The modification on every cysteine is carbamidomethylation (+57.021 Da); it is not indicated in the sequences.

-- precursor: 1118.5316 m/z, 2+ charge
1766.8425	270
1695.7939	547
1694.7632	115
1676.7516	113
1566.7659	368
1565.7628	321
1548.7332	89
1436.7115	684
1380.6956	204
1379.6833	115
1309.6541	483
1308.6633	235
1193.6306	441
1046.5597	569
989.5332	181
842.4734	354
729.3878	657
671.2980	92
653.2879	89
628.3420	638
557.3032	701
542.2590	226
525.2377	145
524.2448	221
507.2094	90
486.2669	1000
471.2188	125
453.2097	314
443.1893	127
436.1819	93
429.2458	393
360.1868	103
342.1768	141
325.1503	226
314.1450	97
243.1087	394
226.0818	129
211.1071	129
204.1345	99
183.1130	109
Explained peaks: 204.13 y2 +GK | 429.25 y4 +PQ | 486.27 y5 +G | 557.30 y6 +A | 628.34 y7 +A | 729.39 y8 +T | 842.47 y9 +L | 989.53 y10 +F | 1046.56 y11 +G | 1193.63 y12 +F | 1308.66 y13 +D | 1379.68 y14 +A | 1436.71 y15 +G | 1565.76 y16 +E | 471.22 b4 | 542.26 b5 +A | 671.30 b6 +E | 1548.73 y16-NH3 | 211.11 b2-H2O | 325.15 b3-H2O | 453.21 b4-H2O | 524.24 b5-H2O | 653.29 b6-H2O | 243.11 int NQ | 314.15 int NQA | 342.18 int VNQ | 443.19 int NQAE | 1566.77 y16 isotope
Suggested sequence: EVNQAEEGADFGFLTAAGPQGK
ID confidence: very high
Not ruled out: none
PTMs: none
Chemical formula: C97H146N26O35
Share of listed intensity explained: 79%
Backbone bonds with an ion: 16 of 21
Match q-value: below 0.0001
Source protein: Dihydroxy-acid dehydratase (SMACR_12831, A0A8S9A3T0)
Position in protein: 656-677
Taxon: Sordaria macrospora
Residues the ladder does not order: E1-Q4, P19-Q20, G21-K22

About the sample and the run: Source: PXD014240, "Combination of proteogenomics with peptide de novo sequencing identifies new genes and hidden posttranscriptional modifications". This one is from Sordaria macrospora. The sample: strain: R19027 (wild type); genotype: wild type; genome: PRJNA391581; material: mycelium; time: 7 days; medium: BMM liquid medium; method: trypsin digestion, pH 8. Digestion was done with trypsin.